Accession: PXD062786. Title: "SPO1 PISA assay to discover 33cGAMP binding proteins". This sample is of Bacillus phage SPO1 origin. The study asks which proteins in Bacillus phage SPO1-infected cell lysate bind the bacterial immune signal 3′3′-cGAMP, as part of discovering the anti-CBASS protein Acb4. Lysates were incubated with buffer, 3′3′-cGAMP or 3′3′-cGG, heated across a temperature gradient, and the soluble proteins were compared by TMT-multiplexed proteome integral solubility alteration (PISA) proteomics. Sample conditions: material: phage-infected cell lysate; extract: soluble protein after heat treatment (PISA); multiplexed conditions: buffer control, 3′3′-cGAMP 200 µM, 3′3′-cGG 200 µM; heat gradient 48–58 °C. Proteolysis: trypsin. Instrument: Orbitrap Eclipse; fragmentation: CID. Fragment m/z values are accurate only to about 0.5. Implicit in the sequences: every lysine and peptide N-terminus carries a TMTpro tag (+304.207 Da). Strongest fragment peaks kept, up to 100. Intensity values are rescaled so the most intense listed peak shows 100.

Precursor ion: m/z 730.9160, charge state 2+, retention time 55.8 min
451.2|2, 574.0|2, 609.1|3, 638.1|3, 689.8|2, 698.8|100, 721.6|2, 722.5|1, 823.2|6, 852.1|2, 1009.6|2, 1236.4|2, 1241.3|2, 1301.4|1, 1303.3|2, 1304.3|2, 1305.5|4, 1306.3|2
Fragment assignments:
451.2	y1+
609.1	y3+
638.1	b3+
721.6	parent-H2O++
823.2	y5+
Interpretation: M(+15.99)ADTLGTK - 90%
Modified residues: oxidation on M1
Chemical formula: C50[13C]14H111N11[15N]4O20S
Matched intensity: 12%
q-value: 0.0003
Residues whose order the peaks leave open: M1-D3, T4-L5, G6-T7